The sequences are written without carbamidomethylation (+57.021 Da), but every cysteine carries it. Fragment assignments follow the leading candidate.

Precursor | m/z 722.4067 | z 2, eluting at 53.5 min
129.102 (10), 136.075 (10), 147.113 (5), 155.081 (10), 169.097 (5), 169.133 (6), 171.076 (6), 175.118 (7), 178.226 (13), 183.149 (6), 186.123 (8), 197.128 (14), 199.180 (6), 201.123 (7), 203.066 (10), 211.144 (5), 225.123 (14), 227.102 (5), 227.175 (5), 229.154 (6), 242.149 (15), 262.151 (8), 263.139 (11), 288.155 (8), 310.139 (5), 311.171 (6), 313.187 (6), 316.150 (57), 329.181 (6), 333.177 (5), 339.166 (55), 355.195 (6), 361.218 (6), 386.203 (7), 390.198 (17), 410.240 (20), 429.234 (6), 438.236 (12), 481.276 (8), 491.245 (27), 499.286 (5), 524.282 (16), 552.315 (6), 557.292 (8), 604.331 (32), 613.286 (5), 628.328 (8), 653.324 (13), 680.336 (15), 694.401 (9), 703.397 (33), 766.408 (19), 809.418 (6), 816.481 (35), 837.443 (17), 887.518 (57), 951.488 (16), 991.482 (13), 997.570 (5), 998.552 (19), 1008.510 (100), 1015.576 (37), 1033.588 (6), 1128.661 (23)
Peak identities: 147.113 = y1 | 333.177 = y3 | 390.198 = y4 | 491.245 = y5 | 604.331 = y6 | 703.397 = y7 | 816.481 = y8 | 887.518 = y9 | 1015.576 = y10 | 1128.661 = y11 | 203.066 = b2 | 316.150 = b3 | 429.234 = b4 | 557.292 = b5 | 628.328 = b6 | 129.102 = y1-H2O | 997.570 = y10-H2O | 998.552 = y10-NH3 | 499.286 = y10-H2O++ | 288.155 = a3 | 199.180 = int(IL-CO) | 227.175 = int(IL) | 242.149 = int(LQ) | 313.187 = int(LQA) | 329.181 = int(LTGG)
Shortlist:
1) SDILQALVLTGGEK	very strong, 99%
Molecular formula: C63H110N16O22
Calculated mass: 1442.7981 Da
Precursor mass error: +0.5 ppm
Share of listed intensity explained: 47%
Source protein: 5'-AMP-activated protein kinase subunit gamma-1 (PRKAG1, P54619)
Location: 316-329
Order not shown by the fragments: S1-D2, G12-E13

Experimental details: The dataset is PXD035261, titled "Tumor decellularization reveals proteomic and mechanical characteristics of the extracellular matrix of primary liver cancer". The sample was taken from Homo sapiens. The protease here was trypsin. Instrument: Orbitrap Fusion Lumos (fragmentation by HCD).